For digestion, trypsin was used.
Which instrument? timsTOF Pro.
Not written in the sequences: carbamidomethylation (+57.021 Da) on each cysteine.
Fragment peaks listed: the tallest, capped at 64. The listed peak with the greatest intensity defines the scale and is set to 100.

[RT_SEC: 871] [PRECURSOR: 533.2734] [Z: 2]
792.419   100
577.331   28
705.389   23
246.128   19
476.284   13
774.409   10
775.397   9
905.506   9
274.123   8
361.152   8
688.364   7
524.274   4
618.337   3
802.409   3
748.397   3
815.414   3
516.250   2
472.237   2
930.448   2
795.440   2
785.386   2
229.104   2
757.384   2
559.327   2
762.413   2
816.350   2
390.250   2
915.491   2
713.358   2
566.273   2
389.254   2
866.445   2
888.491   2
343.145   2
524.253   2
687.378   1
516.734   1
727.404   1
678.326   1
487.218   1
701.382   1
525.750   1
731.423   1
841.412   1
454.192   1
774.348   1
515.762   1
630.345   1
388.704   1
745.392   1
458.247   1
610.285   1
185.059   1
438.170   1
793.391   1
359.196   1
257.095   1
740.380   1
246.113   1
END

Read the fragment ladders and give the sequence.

The precursor ion (m/z 533.2734, charge 2+) has a neutral mass of 1064.532 Da.

Stepping through the y ions from the C-terminus, beginning from water plus a proton (19.018):
y? 389.254: +370.236 = a gap, not read here
y? 476.284: +87.030 = S
y? 577.331: +101.047 = T
y? 705.389: +128.058 = Q
y? 792.419: +87.030 = S
y? 905.506: +113.087 = L/I
From the last y ion to the intact peptide (MH+): 160.03 = C(+57.02)

b ladder as read from the N-terminus, with a proton (1.007) as the base:
b2 274.123: +273.116 = tentatively C(+57.02) + L/I, or S + W, order unknown
b3 361.152: +87.029 = S

That gives CLSQTS(370.236 Da); these steps do not settle the rest. Each L may be isoleucine.

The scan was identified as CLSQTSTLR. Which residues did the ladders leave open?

TLR accounts for the 370.236 gap (calc. 370.233).
Calculated mass 1064.528 Da; observed 1064.532 Da.

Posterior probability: 99%
Fragment assignments: a2 246.128, b2 274.123, b3-18 343.145, b3 361.152, y3 389.254, y4 476.284, parent-18^2 524.274, y5-18 559.327, y5 577.331, y6-18 687.378, y6-17 688.364, y6 705.389, y7-18 774.409, y7-17 775.397, y7 792.419, y8-17 888.491, y8 905.506